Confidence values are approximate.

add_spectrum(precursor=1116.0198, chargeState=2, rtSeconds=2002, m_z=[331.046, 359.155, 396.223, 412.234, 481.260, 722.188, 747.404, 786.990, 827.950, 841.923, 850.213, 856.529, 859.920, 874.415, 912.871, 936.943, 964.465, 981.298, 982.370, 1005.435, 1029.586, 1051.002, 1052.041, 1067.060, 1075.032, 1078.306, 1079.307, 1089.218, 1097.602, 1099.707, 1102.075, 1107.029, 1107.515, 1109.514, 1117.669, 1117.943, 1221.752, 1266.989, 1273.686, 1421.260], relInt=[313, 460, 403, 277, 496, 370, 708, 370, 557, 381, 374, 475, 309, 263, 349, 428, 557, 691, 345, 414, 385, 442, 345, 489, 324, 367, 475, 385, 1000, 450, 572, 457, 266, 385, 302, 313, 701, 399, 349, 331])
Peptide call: YPDENVRYSFSTVNLSPEN (tentative)
Precursor neutral mass: 2230.025 Da
Labelled peaks: 359.155: y3, 874.415: b7, 936.943: b16++, 1107.029: prec-H2O++, 1107.515: y10

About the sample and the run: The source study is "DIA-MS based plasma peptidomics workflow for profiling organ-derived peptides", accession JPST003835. The sample comes from Mus musculus. Experimental condition: material: liver; extract: endogenous peptide extract. No protease step here; the peptides were measured undigested. Note that the instrument was timsTOF HT.